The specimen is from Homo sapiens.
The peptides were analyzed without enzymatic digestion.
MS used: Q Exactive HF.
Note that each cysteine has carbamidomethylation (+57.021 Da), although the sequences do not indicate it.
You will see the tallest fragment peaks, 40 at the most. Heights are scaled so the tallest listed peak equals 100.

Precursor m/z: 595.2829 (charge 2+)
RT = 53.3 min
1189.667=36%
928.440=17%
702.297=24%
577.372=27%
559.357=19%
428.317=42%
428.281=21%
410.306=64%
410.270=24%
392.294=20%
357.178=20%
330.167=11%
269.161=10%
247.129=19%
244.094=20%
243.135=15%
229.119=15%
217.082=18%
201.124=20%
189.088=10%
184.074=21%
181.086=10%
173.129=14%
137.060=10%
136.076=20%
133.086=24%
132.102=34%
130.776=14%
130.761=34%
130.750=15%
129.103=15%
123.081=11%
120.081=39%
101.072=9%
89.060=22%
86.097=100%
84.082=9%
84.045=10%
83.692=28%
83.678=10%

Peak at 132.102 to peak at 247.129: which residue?
Delta = 115.027; match: aspartate (D) (residue mass 115.027).

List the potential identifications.
* SEIEQDIQDL (99%)

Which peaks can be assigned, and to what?
86.097 (immonium L/I), 132.102 (y1), 702.297 (b6), 357.178 (y3-18), 247.129 (y2), 217.082 (b2), 229.119 (y2-18), 330.167 (b3), 189.088 (a2), 84.045 (immonium E-18), 101.072 (immonium Q)

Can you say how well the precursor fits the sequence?
theoretical_mz=595.2828; error=+0.2 ppm.

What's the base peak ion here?
m/z 86.097, ion immonium L/I, the immonium ion of leucine or isoleucine.

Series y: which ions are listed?
y1 and y2.